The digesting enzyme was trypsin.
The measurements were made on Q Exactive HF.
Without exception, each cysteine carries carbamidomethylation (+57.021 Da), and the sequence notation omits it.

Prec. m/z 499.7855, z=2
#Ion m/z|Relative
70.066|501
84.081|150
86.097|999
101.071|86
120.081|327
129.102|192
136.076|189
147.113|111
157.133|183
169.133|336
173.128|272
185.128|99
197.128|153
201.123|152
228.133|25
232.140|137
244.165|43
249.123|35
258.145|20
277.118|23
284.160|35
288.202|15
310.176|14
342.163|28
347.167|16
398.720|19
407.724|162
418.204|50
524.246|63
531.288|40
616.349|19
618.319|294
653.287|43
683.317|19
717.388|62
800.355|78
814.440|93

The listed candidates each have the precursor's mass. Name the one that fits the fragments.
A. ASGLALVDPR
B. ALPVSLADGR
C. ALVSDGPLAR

B fits best. Matched b and y ions: 0 for A, 9 for B and 3 for C.

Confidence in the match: very strong
What each peak is:
m/z 86.097: immonium L/I
m/z 70.066: immonium P
m/z 169.133: internal PV-28
m/z 618.319: y6
m/z 173.128: internal SL-28
m/z 157.133: a2
m/z 407.724: y8(2+)
m/z 197.128: internal PV
m/z 201.123: internal SL
m/z 232.140: y2
m/z 185.128: b2
m/z 814.440: y8
m/z 717.388: y7
m/z 418.204: y4
m/z 531.288: y5
m/z 284.160: internal PVS
m/z 398.720: y8-18(2+)
m/z 347.167: y3